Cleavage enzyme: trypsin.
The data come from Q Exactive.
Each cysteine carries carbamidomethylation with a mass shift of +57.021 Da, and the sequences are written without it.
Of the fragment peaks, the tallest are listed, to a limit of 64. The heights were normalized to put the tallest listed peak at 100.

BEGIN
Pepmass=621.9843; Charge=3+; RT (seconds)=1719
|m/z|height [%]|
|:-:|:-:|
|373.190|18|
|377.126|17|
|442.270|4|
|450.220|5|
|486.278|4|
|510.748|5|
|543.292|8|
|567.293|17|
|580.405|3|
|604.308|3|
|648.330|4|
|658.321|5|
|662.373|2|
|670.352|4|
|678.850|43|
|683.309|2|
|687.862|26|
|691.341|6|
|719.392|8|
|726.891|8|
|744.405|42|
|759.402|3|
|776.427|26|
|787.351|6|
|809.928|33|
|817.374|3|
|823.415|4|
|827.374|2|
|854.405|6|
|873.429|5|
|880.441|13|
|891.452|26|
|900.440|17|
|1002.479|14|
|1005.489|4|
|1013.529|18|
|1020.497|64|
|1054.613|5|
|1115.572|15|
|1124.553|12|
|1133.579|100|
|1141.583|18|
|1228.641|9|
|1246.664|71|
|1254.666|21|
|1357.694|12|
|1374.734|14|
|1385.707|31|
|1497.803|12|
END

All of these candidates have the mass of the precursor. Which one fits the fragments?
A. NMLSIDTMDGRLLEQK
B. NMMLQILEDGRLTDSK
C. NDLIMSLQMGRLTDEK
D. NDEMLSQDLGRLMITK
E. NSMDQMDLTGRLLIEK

B
How many b and y ions match? 1 for A, 13 for B, 0 for C, 0 for D and 0 for E.

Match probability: 99%
Peak labels: int. MLQ at 373.190, b_3 at 377.126, y_4 at 450.220, y_9++ at 510.748, y_10++ at 567.293, y_12-H2O++ at 678.850, y_12++ at 687.862, y_13++ at 744.405, y_7-NH3 at 759.402, y_7 at 776.427, y_14++ at 809.928, y_8 at 891.452, y_9-H2O at 1002.479, y_9 at 1020.497, y_10-H2O at 1115.572, y_10 at 1133.579, y_11-H2O at 1228.641, y_11 at 1246.664, y_12-NH3 at 1357.694, y_12 at 1374.734